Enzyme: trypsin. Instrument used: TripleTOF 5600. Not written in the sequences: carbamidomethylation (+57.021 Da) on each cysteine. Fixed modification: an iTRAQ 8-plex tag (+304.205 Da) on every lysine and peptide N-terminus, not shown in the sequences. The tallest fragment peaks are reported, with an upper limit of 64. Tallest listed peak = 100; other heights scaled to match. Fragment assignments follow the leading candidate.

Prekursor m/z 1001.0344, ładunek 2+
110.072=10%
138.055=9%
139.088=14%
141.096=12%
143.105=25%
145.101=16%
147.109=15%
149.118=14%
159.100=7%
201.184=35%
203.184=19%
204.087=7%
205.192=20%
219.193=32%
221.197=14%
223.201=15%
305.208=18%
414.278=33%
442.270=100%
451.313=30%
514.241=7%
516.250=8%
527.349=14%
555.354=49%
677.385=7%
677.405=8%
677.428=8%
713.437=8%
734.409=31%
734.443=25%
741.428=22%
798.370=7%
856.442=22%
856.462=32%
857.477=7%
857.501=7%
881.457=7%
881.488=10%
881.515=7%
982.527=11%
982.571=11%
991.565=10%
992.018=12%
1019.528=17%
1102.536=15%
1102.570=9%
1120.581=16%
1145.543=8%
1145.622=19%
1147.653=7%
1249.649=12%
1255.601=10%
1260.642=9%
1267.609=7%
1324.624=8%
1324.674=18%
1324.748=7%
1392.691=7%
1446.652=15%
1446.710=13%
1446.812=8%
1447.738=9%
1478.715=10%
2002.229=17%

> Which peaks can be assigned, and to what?
y1 +K (451.313), y3 +PE (677.405), y4 +G (734.443), y5 +F (881.515), y6 +T (982.571), y7 +Y (1145.622), y8 +D (1260.642), y9 +W (1446.710), b1 +H (442.270), b2 +L (555.354), b3 +W (741.428), b4 +D (856.462), b5 +Y (1019.528), b6 +T (1120.581), b8 +FG (1324.674), b6-H2O (1102.570), b7-H2O (1249.649), a1 (414.278), a3 (713.437), precursor-H2O++ (992.018), immonium H (110.072)

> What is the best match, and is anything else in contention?
HLWDYTFGPEK (0.99)

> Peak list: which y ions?
y1, y3, y4, y5, y6, y7, y8 and y9.